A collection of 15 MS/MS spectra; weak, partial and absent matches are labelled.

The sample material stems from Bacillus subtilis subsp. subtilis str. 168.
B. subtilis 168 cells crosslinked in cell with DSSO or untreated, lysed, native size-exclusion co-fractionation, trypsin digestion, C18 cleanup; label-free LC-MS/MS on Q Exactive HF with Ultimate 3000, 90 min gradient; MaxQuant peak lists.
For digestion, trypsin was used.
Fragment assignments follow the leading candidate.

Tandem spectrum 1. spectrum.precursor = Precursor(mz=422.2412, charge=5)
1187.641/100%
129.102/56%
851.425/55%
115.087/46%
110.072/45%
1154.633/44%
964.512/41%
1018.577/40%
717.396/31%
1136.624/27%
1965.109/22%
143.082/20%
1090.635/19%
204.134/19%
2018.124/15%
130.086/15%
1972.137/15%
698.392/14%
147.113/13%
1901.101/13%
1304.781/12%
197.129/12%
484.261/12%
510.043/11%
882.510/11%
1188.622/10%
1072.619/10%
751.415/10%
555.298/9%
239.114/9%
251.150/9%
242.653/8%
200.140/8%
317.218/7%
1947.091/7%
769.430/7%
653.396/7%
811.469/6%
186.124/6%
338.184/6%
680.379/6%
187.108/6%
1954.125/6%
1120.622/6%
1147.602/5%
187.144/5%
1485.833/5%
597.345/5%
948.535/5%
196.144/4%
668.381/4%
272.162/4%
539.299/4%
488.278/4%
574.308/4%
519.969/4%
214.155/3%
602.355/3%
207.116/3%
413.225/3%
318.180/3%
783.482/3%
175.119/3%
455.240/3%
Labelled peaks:
147.113 → y1
204.134 → y2
317.218 → y3
717.396 → y7
1154.633 → y11
1965.109 → y18
1018.577 → y19^2
143.082 → b2
413.225 → b4
207.116 → b4^2
129.102 → y1-H2O
130.086 → y1-NH3
186.124 → y2-H2O
187.108 → y2-NH3
653.396 → y7-CH4SO
1090.635 → y11-CH4SO
1136.624 → y11-H2O
1901.101 → y18-CH4SO
1947.091 → y18-H2O
1972.137 → y19-CH4SO
2018.124 → y19-H2O
239.114 → b3-H2O
115.087 → a2
200.140 → internal AK
251.150 → internal IH
484.261 → internal NRVN
110.072 → immonium H
Peptide: AANRVNITIHTAKPGM(+15.99)VIGK
Confidence: 90%
Molecular formula: C91H159N29O26S
Monoisotopic mass: 2106.1732 Da
Mass error: -1.7 ppm
Matched intensity: 56%
Backbone bonds with an ion: 8 of 19
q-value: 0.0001
Species: Bacillus subtilis

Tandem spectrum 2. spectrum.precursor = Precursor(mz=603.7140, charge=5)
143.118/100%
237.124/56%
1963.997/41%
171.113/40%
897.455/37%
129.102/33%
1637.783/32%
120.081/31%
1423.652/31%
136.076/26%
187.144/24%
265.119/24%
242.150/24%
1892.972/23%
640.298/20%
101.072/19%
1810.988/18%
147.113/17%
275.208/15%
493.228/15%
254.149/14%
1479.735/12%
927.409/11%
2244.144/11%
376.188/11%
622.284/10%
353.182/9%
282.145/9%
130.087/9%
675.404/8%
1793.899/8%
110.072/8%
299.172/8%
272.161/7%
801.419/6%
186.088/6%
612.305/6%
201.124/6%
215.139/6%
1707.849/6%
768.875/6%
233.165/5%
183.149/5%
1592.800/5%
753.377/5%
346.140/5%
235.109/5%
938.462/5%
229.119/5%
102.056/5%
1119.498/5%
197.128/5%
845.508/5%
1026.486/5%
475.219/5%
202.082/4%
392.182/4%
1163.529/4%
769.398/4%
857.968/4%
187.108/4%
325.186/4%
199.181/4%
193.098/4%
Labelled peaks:
147.113 → y1
275.208 → y2
675.404 → y6
845.508 → y8
1479.735 → y13
1793.899 → y16
897.455 → y16^2
1892.972 → y17
1963.997 → y18
265.119 → b2
493.228 → b4
640.298 → b5
753.377 → b6
938.462 → b8
129.102 → y1-H2O
130.087 → y1-NH3
2244.144 → y21-H2O
475.219 → b4-H2O
622.284 → b5-H2O
237.124 → a2
612.305 → a5
143.118 → internal GI-CO
171.113 → internal GI
186.088 → internal QG
187.108 → internal VS
201.124 → internal VT
202.082 → internal SN
229.119 → internal LD
242.150 → internal IQ
254.149 → internal AVT-H2O
272.161 → internal AVT
299.172 → internal IQG
376.188 → internal LDF
392.182 → internal YLD
101.072 → immonium Q
102.056 → immonium E
110.072 → immonium H
120.081 → immonium F
136.076 → immonium Y
Peptide: TYLDFIQGIAVSNLGHC[+71.0371]HEAVTEAVKK
Confidence: 90%
Species: Bacillus subtilis

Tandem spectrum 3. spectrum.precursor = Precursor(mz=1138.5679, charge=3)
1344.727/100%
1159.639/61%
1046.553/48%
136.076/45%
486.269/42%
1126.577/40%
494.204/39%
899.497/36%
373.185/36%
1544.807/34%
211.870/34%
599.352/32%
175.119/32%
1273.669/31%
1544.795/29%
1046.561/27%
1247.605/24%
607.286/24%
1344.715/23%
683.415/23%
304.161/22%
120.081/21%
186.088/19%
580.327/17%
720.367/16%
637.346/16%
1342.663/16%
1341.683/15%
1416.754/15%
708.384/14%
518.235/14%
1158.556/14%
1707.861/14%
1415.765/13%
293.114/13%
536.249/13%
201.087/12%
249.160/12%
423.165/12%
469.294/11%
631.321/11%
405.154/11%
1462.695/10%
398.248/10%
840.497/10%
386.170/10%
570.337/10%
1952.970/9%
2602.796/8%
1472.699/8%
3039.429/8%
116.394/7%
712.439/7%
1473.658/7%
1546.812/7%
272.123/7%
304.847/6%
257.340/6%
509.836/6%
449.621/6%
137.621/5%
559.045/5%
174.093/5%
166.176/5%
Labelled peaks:
175.119 → y1
304.161 → y2
398.248 → b4
469.294 → b5
570.337 → b6
683.415 → b7
899.497 → b9
1046.561 → b10
1159.639 → b11
580.327 → b11^2
1273.669 → b12
637.346 → b12^2
1344.727 → b13
1415.765 → b14
708.384 → b14^2
1544.807 → b15
1707.861 → b16
186.088 → internal NA
201.087 → internal AE
272.123 → internal AAE
293.114 → internal EY
386.170 → internal NAAE
120.081 → immonium F
136.076 → immonium Y
Peptide: RGLAATISEFINAAEYIM[+15.9949]SQGNDQIILC[+71.0371]ER
Confidence: 90%
Species: Bacillus subtilis

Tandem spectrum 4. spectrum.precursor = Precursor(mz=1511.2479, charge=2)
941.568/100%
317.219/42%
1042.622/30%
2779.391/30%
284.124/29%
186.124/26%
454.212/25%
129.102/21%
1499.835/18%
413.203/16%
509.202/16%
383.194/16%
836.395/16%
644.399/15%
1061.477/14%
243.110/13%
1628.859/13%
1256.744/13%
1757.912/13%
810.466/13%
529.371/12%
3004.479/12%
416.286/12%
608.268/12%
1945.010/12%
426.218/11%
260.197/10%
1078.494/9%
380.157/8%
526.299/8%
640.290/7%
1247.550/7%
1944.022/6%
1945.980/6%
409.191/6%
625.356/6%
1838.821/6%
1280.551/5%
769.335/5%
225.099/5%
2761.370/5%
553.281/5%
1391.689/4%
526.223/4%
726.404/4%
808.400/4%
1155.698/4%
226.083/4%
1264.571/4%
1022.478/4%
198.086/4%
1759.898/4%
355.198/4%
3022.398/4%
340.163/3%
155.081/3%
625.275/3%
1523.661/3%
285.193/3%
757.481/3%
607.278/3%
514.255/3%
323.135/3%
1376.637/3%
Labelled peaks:
260.197 → y2
317.219 → y3
416.286 → y4
529.371 → y5
644.399 → y6
757.481 → y7
941.568 → y9
1042.622 → y10
1155.698 → y11
1256.744 → y12
1499.835 → y15
1628.859 → y16
1757.912 → y17
226.083 → b2
323.135 → b3
380.157 → b4
509.202 → b5
608.268 → b6
1078.494 → b10
1264.571 → b11
2779.391 → y26-NH3
1061.477 → b10-NH3
1247.550 → b11-NH3
198.086 → a2
155.081 → internal PG
186.124 → internal GK
284.124 → internal PGE
285.193 → internal VGK
383.194 → internal PGEV
413.203 → internal PSLD
625.356 → internal PSLDLV
Peptide: [-17.0265]-QNPGEVC[+71.0371]PAKWEEGGETLTPSLDLVGKI
Confidence: 90%
Species: Bacillus subtilis

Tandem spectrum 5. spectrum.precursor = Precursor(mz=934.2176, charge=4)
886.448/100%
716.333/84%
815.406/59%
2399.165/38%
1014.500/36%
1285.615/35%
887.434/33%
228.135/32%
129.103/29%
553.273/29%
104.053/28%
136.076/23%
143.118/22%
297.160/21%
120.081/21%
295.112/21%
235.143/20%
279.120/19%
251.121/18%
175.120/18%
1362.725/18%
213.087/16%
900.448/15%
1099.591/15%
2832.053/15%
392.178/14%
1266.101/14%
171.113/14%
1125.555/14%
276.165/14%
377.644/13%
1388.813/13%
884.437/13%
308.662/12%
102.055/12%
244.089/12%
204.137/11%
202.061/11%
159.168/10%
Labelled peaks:
175.120 → y1
276.165 → y2
553.273 → y4
716.333 → y5
815.406 → y6
886.448 → y7
1285.615 → y11
1014.500 → y18^2
2399.165 → y22
295.112 → b2
143.118 → internal IG-CO
171.113 → internal IG
228.135 → internal NI
102.055 → immonium E
104.053 → immonium M
120.081 → immonium F
136.076 → immonium Y
Peptide: M(+15.99)FNSIGVIGLGVMGSNIALNMANKGENVAVYNYTR
Confidence: 65%
Runners-up: MFNSIGVIGLGVM(+15.99)GSNIALNMANKGENVAVYNYTR (25%)
The site of the modification is ambiguous.
Species: Bacillus subtilis

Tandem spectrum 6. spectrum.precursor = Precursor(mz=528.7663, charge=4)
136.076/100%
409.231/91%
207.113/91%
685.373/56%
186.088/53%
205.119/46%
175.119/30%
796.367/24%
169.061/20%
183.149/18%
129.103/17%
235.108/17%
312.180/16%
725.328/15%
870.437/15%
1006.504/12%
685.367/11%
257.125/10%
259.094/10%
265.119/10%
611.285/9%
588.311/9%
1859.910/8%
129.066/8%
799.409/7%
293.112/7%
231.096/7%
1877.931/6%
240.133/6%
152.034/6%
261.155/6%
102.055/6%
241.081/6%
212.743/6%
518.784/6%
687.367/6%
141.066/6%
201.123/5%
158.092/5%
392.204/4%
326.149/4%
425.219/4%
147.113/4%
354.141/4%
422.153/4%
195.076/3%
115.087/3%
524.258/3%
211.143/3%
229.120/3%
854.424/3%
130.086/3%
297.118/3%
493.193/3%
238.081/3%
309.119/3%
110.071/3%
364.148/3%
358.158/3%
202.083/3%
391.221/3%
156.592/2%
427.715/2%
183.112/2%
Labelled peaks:
175.119 → y1
312.180 → y2
156.592 → y2^2
409.231 → y3
205.119 → y3^2
524.258 → y4
611.285 → y5
725.328 → y6
796.367 → y7
1006.504 → y9
1877.931 → y16
235.108 → b2
364.148 → b3
493.193 → b4
158.092 → y1-NH3
391.221 → y3-H2O
392.204 → y3-NH3
687.367 → y12-H2O^2
1859.910 → y16-H2O
207.113 → a2
183.149 → internal PI-CO
186.088 → internal AN
201.123 → internal EV-CO
202.083 → internal NS
211.143 → internal PI
229.120 → internal EV
231.096 → internal EE-CO
241.081 → internal EE-H2O
259.094 → internal EE
265.119 → internal YE-CO
293.112 → internal YE
358.158 → internal EEV
422.153 → internal YEE
102.055 → immonium E
110.071 → immonium H
136.076 → immonium Y
Peptide: AYEEVEKKEPIANSDPHR
Confidence: 99%
Molecular formula: C91H142N26O32
Monoisotopic mass: 2111.0283 Da
Mass error: +3.7 ppm
Matched intensity: 73%
Backbone bonds with an ion: 11 of 17
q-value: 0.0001
Species: Bacillus subtilis

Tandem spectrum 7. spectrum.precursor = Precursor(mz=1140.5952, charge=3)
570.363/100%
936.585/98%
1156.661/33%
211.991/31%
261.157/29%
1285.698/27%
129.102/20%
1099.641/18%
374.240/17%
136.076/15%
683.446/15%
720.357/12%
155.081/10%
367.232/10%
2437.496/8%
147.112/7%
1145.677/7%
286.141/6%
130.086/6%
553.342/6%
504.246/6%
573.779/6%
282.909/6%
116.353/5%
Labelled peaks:
147.112 → y1
374.240 → y3
570.363 → y5
683.446 → y6
936.585 → y9
1099.641 → y10
1156.661 → y11
261.157 → b2
720.357 → b7
129.102 → y1-H2O
130.086 → y1-NH3
553.342 → y5-NH3
504.246 → b5-H2O
155.081 → internal PG
286.141 → internal SPT
367.232 → internal PGVL
136.076 → immonium Y
Peptide: IFSSSPTPFGAEANTQTSVIDLGYPGVLPVLNK
Confidence: 90%
Molecular formula: C156H243N37O49
Monoisotopic mass: 3418.7660 Da
Mass error: -0.7 ppm
Matched intensity: 82%
Backbone bonds with an ion: 9 of 32
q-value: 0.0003
Species: Bacillus subtilis

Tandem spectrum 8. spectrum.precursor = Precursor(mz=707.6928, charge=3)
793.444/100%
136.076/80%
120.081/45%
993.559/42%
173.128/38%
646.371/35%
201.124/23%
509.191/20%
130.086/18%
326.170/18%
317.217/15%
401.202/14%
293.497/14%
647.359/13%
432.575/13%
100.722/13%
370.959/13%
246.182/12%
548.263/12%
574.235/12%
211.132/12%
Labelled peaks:
246.182 → y2
317.217 → y3
646.371 → y6
793.444 → y7
993.559 → y9
130.086 → y1-NH3
326.170 → b3-H2O
173.128 → internal IS-CO
201.124 → internal IS
401.202 → internal TDLA
120.081 → immonium F
136.076 → immonium Y
Peptide: ITEYTEDYISLFTDLAVK
Confidence: 90%
Molecular formula: C98H149N19O33
Monoisotopic mass: 2120.0565 Da
Mass error: +0.0 ppm
Matched intensity: 78%
Backbone bonds with an ion: 5 of 17
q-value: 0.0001
Species: Bacillus subtilis

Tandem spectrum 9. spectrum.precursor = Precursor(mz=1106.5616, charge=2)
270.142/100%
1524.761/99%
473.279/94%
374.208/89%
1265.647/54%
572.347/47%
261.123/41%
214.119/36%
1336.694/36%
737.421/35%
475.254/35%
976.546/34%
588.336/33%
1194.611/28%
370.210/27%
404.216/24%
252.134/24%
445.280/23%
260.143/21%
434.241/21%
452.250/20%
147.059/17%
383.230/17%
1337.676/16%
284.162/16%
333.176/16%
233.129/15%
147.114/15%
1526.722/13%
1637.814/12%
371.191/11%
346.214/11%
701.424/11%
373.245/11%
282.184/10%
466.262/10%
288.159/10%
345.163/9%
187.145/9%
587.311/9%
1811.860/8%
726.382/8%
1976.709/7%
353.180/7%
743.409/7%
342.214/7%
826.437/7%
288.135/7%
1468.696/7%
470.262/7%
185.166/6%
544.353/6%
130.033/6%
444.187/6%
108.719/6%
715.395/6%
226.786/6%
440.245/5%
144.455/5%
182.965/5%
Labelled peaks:
147.114 → y1
333.176 → y3
404.216 → y4
475.254 → y5
588.336 → y6
701.424 → y7
976.546 → y10
1194.611 → y12
1265.647 → y13
1336.694 → y14
1524.761 → y16
1637.814 → y17
1811.860 → y18
288.159 → b3
270.142 → b3-H2O
383.230 → b4-H2O
445.280 → internal AFLL
Peptide: VSTIC[+71.0371]IGMAASMGAFLLAAGEK
Confidence: 90%
Species: Bacillus subtilis

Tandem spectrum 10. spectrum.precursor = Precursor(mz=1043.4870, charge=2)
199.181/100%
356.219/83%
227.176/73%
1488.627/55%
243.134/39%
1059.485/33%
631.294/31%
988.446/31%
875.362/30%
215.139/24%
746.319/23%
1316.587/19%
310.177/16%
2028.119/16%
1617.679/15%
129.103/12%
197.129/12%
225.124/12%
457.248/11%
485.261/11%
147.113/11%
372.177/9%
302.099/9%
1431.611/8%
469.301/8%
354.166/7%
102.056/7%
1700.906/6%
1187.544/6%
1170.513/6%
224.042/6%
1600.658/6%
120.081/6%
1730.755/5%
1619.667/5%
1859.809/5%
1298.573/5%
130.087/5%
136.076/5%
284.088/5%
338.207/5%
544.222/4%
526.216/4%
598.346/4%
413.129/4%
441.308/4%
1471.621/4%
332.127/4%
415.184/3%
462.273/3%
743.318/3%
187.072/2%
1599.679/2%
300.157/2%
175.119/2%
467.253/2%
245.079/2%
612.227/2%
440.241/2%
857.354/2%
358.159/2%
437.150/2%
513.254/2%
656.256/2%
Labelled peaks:
147.113 → y1
310.177 → y2
457.248 → y3
631.294 → y4
746.319 → y5
875.362 → y6
988.446 → y7
1059.485 → y8
1187.544 → y9
1316.587 → y10
1431.611 → y11
1488.627 → y12
1617.679 → y13
1730.755 → y14
1859.809 → y15
227.176 → b2
356.219 → b3
469.301 → b4
598.346 → b5
129.103 → y1-H2O
130.087 → y1-NH3
857.354 → y6-H2O
1170.513 → y9-NH3
1298.573 → y10-H2O
1599.679 → y13-H2O
1600.658 → y13-NH3
338.207 → b3-H2O
199.181 → a2
441.308 → a4
187.072 → internal EG
215.139 → internal IE-CO
225.124 → internal IE-H2O
243.134 → internal IE
245.079 → internal DE
284.088 → internal EGD-H2O
300.157 → internal LEG
302.099 → internal EGD
354.166 → internal ELE-H2O
358.159 → internal LED
372.177 → internal ELE
415.184 → internal LEGD
437.150 → internal DC[+71.0371]F
485.261 → internal IELE
102.056 → immonium E
120.081 → immonium F
136.076 → immonium Y
Peptide: LIELEGDEQALEDC[+71.0371]FYK
Confidence: 90%
Species: Bacillus subtilis

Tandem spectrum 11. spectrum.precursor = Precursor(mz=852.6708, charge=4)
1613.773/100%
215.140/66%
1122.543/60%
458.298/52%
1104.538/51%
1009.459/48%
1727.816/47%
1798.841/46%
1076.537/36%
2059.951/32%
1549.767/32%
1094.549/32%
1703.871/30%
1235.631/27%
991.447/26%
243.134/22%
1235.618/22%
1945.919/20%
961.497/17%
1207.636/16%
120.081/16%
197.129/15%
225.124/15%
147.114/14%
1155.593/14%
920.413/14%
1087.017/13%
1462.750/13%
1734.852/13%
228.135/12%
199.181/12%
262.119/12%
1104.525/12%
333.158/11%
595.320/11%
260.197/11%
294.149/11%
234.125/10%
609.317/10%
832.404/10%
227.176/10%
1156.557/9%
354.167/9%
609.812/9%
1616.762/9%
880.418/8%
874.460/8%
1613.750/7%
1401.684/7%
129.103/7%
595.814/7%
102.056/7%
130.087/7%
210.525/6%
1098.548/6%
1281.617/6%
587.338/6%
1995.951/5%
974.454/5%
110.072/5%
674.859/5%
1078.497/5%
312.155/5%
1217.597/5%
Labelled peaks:
147.114 → y1
260.197 → y2
458.298 → y4
587.338 → y5
874.460 → y8
961.497 → y9
1098.548 → y10
1155.593 → y11
1401.684 → y13
1613.773 → y15
1727.816 → y16
1798.841 → y17
1945.919 → y18
2059.951 → y19
1087.017 → y20^2
243.134 → b2
1009.459 → b9
1122.543 → b10
1235.631 → b11
674.859 → b12^2
1462.750 → b13
129.103 → y1-H2O
130.087 → y1-NH3
1549.767 → y15-CH4SO
1734.852 → y17-CH4SO
1995.951 → y19-CH4SO
1078.497 → y20-NH3^2
225.124 → b2-H2O
354.167 → b3-H2O
920.413 → b8-H2O
991.447 → b9-H2O
1104.538 → b10-H2O
1217.597 → b11-H2O
609.317 → b11-H2O^2
609.812 → b11-NH3^2
832.404 → b15-NH3^2
102.056 → a1
215.140 → a2
1094.549 → a10
1207.636 → a11
199.181 → internal II-CO
227.176 → internal II
228.135 → internal LN
234.125 → internal NF-CO
262.119 → internal NF
333.158 → internal NFA
110.072 → immonium H
120.081 → immonium F
Peptide: EIEADKHDAIILNFANPDM(+15.99)VGHSGMVEPTIK
Confidence: 99%
Molecular formula: C148H235N39O49S2
Monoisotopic mass: 3406.6537 Da
Mass error: +0.1 ppm
Matched intensity: 83%
Backbone bonds with an ion: 18 of 30
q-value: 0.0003
Species: Bacillus subtilis

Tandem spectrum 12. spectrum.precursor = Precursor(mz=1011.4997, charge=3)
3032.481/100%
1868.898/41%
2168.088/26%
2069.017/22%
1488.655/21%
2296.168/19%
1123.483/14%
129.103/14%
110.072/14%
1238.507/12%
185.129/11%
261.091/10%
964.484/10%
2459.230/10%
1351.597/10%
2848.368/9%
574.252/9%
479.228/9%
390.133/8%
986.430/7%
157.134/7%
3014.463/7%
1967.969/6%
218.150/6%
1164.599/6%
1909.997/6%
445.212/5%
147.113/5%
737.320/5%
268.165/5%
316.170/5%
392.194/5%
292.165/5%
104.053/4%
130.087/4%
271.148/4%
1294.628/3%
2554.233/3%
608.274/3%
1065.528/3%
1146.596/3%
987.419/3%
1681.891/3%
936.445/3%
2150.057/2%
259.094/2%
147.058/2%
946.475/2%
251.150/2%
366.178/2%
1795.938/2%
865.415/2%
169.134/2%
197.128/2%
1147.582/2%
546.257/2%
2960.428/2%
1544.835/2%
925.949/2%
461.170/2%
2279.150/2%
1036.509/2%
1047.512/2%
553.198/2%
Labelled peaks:
147.113 → y1
218.150 → y2
392.194 → y3
479.228 → y4
608.274 → y5
986.430 → y9
1123.483 → y10
1238.507 → y11
1351.597 → y12
1488.655 → y13
1868.898 → y17
1967.969 → y18
2069.017 → y19
2168.088 → y20
2296.168 → y21
2459.230 → y22
2848.368 → y25
185.129 → b2
316.170 → b3
445.212 → b4
574.252 → b5
737.320 → b6
865.415 → b7
964.484 → b8
1065.528 → b9
1164.599 → b10
1544.835 → b14
1681.891 → b15
1909.997 → b17
129.103 → y1-H2O
130.087 → y1-NH3
925.949 → y17-H2O^2
2150.057 → y20-H2O
2279.150 → y21-NH3
946.475 → b8-H2O
1047.512 → b9-H2O
1146.596 → b10-H2O
1147.582 → b10-NH3
157.134 → a2
546.257 → a5
3032.481 → precursor
169.134 → internal VP-CO
197.128 → internal VP
251.150 → internal IH
259.094 → internal EE
261.091 → internal ME
268.165 → internal PVA
292.165 → internal YK
366.178 → internal HLD
390.133 → internal MEE
553.198 → internal MEEY
104.053 → immonium M
110.072 → immonium H
Peptide: ALMEEYKVTVPVAIHLDHGSSFESC[+71.0371]AK
Confidence: 90%
Species: Bacillus subtilis

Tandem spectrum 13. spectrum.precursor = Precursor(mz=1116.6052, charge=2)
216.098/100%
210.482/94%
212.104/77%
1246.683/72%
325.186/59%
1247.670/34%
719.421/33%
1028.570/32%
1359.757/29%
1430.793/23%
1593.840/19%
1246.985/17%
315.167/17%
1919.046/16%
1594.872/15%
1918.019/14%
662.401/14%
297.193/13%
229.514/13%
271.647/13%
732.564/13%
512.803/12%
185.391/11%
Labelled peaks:
662.401 → y6
719.421 → y7
1246.683 → y12
1359.757 → y13
1430.793 → y14
1593.840 → y15
1918.019 → y18
216.098 → b2
315.167 → b3
212.104 → internal PN
325.186 → internal PNI
Peptide: TNVPNIYAIGDIIEGPPLAHK
Confidence: 90%
Molecular formula: C102H162N26O30
Monoisotopic mass: 2231.1950 Da
Mass error: +0.4 ppm
Matched intensity: 62%
Backbone bonds with an ion: 8 of 20
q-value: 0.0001
Species: Bacillus subtilis

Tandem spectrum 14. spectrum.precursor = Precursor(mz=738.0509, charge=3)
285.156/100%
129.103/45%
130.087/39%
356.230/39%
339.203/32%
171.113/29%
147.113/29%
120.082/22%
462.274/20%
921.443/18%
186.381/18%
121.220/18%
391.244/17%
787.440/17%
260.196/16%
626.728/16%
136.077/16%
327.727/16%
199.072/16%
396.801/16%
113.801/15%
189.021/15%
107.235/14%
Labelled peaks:
147.113 → y1
260.196 → y2
462.274 → y4
787.440 → y7
171.113 → b2
285.156 → b3
129.103 → y1-H2O
130.087 → y1-NH3
Peptide: LGNVLESVTLDM(+15.99)HPEVAMIK
Confidence: 90%
Molecular formula: C96H162N24O31S2
Monoisotopic mass: 2211.1279 Da
Mass error: +1.3 ppm
Matched intensity: 51%
Backbone bonds with an ion: 6 of 19
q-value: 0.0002
Species: Bacillus subtilis

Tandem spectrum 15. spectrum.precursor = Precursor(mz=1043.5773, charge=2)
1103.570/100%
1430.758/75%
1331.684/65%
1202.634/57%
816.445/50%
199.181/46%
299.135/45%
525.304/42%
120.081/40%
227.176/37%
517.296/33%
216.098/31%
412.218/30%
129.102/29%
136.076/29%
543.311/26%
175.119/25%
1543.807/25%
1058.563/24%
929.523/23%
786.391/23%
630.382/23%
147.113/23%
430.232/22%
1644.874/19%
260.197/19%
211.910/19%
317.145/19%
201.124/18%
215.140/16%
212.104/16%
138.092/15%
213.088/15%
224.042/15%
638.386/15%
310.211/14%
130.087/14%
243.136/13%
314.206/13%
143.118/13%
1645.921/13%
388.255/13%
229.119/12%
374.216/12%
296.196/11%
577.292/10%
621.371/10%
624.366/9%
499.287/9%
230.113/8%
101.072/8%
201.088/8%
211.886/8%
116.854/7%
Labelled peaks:
147.113 → y1
260.197 → y2
388.255 → y3
517.296 → y4
630.382 → y5
816.445 → y7
929.523 → y8
1103.570 → y9
1202.634 → y10
1331.684 → y11
1430.758 → y12
1644.874 → y14
227.176 → b2
314.206 → b3
543.311 → b5
129.102 → y1-H2O
130.087 → y1-NH3
499.287 → y4-H2O
296.196 → b3-H2O
525.304 → b5-H2O
638.386 → b6-H2O
199.181 → a2
201.124 → internal LS
212.104 → internal QT-H2O
215.140 → internal TI
216.098 → internal SQ
229.119 → internal VE
230.113 → internal QT
243.136 → internal EI
299.135 → internal SQT-H2O
317.145 → internal SQT
430.232 → internal LSQT
101.072 → immonium Q
Peptide: ILSQTIVEVC[+71.0371]LGEIEQIK
Confidence: 90%
Species: Bacillus subtilis